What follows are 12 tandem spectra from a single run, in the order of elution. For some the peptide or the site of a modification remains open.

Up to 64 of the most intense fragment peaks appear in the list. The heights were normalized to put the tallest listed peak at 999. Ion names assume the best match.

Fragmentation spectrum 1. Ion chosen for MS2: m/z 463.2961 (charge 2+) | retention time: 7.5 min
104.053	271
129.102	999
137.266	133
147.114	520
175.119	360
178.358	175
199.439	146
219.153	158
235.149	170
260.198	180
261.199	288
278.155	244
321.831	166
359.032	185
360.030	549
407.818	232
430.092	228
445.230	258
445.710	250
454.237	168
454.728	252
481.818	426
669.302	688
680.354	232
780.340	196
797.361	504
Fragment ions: no assignments
ID: not identified

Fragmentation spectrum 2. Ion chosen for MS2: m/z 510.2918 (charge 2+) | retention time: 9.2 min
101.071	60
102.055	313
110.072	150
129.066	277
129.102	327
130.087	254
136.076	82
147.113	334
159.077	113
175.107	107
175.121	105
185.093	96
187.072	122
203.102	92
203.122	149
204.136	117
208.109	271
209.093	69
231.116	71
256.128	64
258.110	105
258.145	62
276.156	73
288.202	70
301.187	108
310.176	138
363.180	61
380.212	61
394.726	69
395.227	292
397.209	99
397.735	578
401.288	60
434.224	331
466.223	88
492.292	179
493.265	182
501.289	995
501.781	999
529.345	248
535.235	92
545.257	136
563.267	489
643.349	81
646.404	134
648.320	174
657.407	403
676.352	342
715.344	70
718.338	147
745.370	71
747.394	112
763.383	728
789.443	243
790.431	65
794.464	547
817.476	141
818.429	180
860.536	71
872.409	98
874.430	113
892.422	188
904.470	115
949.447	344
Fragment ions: {"175.121": "y1", "288.202": "y2", "401.288": "y3", "529.345": "y4", "657.407": "y5", "794.464": "y6", "397.735": "y6(2+)", "363.180": "b3", "208.109": "b2-18", "209.093": "b2-17", "715.344": "b6-17", "101.071": "a1", "501.289": "p-18(2+)", "501.781": "p-17(2+)", "110.072": "H immonium"}
ID: QPHQQIIR (0.95)
Molecular formula: C44H74N16O12
Calculated monoisotopic mass: 1018.5672 Da
Precursor mass error: +1.8 ppm
Backbone bonds with an ion: 6 of 7
Order not shown by the fragments: Q1-P2
Another precursor seems to contribute: AGESIESAEK [z=2] - b2 129.066, y1 147.113, b3 258.110, y2 276.156, y4 434.224, y5 563.267, y6 676.352, y7 763.383, y8 892.422, y9 949.447

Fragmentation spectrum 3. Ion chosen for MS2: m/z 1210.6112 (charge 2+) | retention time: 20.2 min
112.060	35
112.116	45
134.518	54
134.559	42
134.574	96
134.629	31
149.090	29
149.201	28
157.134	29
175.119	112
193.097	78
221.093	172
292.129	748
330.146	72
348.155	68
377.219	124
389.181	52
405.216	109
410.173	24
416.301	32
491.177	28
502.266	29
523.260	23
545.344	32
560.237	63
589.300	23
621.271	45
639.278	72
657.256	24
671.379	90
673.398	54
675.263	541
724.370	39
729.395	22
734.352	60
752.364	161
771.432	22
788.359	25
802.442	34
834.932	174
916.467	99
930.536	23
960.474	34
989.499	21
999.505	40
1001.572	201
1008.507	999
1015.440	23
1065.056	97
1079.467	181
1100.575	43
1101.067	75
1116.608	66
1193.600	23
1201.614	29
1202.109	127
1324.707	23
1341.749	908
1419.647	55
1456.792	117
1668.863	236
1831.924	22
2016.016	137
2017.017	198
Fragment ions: no assignments
ID: no peptide assigned

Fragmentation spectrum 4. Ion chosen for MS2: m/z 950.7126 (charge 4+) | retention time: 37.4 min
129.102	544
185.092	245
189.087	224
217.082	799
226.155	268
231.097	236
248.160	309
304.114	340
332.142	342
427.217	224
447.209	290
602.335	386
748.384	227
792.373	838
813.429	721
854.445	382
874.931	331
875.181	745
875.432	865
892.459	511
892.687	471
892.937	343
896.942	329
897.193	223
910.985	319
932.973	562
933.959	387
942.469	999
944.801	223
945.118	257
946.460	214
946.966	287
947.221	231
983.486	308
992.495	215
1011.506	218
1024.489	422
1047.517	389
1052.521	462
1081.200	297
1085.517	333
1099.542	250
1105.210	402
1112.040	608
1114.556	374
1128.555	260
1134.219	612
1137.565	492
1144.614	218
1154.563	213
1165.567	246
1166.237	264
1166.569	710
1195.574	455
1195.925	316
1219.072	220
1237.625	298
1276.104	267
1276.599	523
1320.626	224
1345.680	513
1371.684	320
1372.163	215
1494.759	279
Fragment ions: {"1494.759": "y13", "854.445": "y15(2+)", "910.985": "y16(2+)", "1081.200": "y28(3+)", "1166.237": "y31(3+)", "874.931": "y31(4+)", "217.082": "b2", "304.114": "b3", "129.102": "y1-18", "189.087": "a2", "946.460": "p-17(4+)", "875.181": "y31(4+) 13C", "875.432": "y31(4+) 13C2", "1166.569": "y31(3+) 13C"}
ID: TDSPSASEANVHMFVDQYINVSNTEEEKALFKAK (0.60)

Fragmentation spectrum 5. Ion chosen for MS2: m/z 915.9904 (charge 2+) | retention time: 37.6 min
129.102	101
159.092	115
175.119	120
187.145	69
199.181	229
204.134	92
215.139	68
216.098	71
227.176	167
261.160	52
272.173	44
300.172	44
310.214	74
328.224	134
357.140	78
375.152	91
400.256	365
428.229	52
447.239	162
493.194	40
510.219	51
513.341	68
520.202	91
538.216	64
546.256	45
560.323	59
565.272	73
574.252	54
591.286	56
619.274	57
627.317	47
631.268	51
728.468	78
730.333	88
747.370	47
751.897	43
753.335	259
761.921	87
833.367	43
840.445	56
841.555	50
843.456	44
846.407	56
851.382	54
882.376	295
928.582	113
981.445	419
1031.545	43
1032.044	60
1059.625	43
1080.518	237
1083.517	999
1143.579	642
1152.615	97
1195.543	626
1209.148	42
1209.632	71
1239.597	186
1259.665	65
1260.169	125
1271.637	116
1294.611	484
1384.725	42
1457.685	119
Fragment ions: no assignments
ID: no confident match
Several fragments fit a peptide of similar m/z: GTDTYVDVVEGMQFDR [z=2] - y1 175.119, b4 375.152, b5 538.216, y4 565.272, y6 753.335, b8 851.382, y7 882.376, y8 981.445, y9 1080.518, y10 1195.543, y11 1294.611

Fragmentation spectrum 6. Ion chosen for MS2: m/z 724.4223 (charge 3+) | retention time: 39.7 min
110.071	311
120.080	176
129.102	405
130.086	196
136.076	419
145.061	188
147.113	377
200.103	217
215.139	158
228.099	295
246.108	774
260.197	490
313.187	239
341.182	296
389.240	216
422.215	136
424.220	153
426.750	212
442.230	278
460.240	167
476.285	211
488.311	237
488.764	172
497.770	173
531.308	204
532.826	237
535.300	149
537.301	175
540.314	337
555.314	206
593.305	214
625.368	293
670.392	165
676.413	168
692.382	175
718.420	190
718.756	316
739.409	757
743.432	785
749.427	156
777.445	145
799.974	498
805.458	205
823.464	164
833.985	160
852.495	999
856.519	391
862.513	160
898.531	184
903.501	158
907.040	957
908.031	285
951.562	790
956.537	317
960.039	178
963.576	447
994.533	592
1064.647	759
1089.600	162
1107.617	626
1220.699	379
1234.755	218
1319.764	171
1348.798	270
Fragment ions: no assignments
ID: not identified

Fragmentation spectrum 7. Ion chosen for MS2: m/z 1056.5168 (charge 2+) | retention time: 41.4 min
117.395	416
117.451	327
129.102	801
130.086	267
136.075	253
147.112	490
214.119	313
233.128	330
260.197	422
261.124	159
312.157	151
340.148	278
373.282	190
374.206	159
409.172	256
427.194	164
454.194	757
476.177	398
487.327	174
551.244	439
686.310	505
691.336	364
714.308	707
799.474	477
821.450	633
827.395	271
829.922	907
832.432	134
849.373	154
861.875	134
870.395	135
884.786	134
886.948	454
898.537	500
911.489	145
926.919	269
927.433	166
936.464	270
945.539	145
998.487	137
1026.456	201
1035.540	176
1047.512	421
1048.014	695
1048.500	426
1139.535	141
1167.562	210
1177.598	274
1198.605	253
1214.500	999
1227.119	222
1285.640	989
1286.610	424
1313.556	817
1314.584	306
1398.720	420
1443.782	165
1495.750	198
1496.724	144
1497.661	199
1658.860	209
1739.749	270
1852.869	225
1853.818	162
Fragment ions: no assignments
ID: none found

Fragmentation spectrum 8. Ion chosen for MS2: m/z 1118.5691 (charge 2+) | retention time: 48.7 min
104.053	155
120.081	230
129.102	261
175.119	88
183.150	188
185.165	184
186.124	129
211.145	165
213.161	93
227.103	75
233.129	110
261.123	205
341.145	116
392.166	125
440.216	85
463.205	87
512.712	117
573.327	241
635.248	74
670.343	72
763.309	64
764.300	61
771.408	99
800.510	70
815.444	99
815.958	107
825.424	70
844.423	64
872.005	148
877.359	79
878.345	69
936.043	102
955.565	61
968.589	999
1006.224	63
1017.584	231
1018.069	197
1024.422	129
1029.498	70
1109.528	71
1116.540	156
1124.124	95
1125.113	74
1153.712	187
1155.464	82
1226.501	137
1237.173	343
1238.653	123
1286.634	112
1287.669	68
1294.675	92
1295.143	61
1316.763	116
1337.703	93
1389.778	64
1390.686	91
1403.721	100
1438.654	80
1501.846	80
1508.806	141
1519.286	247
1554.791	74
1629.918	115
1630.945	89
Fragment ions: no assignments
ID: unassigned

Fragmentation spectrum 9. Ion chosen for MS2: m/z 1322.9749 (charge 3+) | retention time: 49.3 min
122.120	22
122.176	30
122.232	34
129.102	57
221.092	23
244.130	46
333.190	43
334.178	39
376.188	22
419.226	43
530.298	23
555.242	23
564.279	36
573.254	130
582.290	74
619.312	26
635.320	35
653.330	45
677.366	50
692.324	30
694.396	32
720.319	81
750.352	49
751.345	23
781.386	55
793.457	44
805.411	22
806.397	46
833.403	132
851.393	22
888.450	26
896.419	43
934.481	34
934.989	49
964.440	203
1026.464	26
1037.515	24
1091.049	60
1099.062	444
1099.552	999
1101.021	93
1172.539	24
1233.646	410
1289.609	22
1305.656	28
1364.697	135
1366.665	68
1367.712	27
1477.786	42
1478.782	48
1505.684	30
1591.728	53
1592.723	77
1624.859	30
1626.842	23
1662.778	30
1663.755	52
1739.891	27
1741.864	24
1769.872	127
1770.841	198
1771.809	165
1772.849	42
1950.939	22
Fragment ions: no assignments
ID: not identified

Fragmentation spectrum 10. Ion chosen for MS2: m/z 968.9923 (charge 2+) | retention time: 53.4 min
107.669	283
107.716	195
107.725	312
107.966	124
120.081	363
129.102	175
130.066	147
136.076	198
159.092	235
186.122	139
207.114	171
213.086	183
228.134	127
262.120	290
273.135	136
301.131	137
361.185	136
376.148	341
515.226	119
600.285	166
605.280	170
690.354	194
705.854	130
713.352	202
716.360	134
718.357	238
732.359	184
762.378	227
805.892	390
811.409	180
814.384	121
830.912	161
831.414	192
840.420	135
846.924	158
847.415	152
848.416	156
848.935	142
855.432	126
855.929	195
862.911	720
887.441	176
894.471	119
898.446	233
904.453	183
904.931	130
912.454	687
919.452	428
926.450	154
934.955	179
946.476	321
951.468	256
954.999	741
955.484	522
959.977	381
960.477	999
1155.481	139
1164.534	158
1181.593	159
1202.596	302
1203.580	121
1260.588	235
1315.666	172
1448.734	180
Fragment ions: no assignments
ID: no peptide assigned

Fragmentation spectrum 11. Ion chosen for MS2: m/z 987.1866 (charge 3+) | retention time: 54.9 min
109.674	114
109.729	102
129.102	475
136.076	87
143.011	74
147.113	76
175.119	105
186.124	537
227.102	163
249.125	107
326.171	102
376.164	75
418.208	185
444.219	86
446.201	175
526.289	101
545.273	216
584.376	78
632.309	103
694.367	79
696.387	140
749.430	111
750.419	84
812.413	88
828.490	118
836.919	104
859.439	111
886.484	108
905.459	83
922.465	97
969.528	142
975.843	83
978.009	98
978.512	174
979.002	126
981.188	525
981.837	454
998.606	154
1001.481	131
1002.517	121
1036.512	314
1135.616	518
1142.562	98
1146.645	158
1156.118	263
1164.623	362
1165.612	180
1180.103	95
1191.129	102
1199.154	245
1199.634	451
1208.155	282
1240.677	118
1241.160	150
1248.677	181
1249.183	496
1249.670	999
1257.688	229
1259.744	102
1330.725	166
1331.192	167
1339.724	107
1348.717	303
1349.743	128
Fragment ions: no assignments
ID: no reliable match

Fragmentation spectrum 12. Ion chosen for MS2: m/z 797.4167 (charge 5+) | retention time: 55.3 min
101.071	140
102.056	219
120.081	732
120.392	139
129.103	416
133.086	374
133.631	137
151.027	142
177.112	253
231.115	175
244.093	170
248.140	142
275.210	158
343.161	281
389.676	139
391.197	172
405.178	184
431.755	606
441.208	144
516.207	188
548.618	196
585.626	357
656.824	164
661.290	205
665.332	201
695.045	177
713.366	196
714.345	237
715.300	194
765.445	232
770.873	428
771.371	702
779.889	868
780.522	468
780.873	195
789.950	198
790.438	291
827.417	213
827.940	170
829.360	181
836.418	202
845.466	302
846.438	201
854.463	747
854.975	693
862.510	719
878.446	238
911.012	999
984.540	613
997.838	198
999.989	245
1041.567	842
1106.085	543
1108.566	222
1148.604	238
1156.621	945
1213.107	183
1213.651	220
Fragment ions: no assignments
ID: unidentified

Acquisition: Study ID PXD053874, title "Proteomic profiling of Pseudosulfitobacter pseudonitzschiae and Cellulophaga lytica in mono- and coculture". Species in the dataset: Cellulophaga lytica and Pseudosulfitobacter pseudonitzschiae. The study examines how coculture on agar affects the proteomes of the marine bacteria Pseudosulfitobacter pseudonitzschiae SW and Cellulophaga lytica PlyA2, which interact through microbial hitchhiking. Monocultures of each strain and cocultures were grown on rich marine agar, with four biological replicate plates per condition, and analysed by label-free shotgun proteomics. Experimental condition: material: cells from agar colonies; medium: RMAR agar (1.2% agar). Peptides were generated by digestion with trypsin. Instrument: Orbitrap Exploris 480; fragmentation: HCD.